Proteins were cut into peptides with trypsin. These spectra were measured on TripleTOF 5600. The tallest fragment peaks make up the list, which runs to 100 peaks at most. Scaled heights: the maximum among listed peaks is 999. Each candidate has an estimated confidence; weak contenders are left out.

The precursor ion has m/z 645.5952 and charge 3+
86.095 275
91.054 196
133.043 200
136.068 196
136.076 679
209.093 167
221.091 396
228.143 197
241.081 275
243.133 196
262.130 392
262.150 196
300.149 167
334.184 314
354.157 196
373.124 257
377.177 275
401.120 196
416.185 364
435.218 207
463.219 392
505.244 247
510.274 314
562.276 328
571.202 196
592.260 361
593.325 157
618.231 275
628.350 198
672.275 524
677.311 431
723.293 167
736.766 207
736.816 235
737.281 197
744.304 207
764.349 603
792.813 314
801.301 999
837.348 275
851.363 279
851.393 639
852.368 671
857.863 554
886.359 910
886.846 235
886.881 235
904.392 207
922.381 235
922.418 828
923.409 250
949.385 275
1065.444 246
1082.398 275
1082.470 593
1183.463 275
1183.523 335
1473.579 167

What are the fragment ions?
562.276 = y5, 677.311 = y6, 764.349 = y7, 851.363 = y8, 922.418 = y9, 672.275 = y12++, 801.301 = y14++, 857.863 = y15++, 886.359 = y16++, 221.091 = b2, 463.219 = b4, 592.260 = b5, 904.392 = y9-H2O, 243.133 = int. LE, 86.095 = immonium L/I, 133.043 = immonium C(cam), 136.076 = immonium Y

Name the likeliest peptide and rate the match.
{"YGLEEC[Carbamidomethyl]TC[Carbamidomethyl]ASSDGKDDK": "99%"}

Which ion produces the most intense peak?
The signal at m/z 801.301 corresponds to y14++, namely the last 14 residues (EECTCASSDGKDDK), charge 2+.

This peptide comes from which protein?
Disintegrin and metalloproteinase domain-containing protein 10 (ADAM10, O14672), residues 575 to 591.

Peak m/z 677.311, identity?
The ion observed at m/z 677.311 is y6. It represents the last 6 residues (DGKDDK), charge 1+.

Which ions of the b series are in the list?
b2, b4 and b5.